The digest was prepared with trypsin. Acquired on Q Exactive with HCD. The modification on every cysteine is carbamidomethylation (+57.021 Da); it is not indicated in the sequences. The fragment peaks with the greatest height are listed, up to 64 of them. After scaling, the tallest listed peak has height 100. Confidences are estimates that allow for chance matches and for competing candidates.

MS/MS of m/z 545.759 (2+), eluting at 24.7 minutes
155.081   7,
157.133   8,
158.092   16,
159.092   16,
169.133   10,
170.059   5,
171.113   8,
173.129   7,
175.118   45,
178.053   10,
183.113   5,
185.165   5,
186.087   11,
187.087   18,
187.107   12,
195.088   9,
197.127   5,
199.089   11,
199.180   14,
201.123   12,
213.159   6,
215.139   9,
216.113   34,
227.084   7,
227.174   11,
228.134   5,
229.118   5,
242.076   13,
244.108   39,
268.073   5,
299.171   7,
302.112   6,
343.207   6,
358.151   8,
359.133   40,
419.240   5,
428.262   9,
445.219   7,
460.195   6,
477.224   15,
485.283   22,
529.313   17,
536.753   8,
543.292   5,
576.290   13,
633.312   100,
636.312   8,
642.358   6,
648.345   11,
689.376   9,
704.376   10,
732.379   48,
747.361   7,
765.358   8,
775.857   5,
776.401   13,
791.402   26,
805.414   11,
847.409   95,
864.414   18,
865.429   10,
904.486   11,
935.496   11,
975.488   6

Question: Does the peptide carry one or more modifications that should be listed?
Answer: No, nothing to report.

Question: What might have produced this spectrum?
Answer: GWDVGVNGMR (prob. 0.99)

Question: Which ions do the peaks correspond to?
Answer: {"158.092": "y1-NH3", "159.092": "imm(W)", "175.118": "y1", "216.113": "a2", "244.108": "b2", "302.112": "int WD", "359.133": "b3", "460.195": "y4-NH3", "477.224": "y4", "536.753": "precursor-H2O++", "576.290": "y5", "633.312": "y6", "732.379": "y7", "847.409": "y8"}

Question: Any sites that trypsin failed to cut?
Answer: No.

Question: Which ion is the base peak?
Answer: Peak at m/z 633.312, assigned y6: the last 6 residues (GVNGMR), charge 1+.

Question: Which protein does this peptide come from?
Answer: peptidylprolyl isomerase (LOC104249387, A0A1U7YQ65, Nicotiana sylvestris), residues 452 to 461; the same sequence is also encoded elsewhere (other genes: 2).

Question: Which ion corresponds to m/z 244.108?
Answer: Ion: b2. m/z: 244.108. Corresponds to the first 2 residues (GW), charge 1+.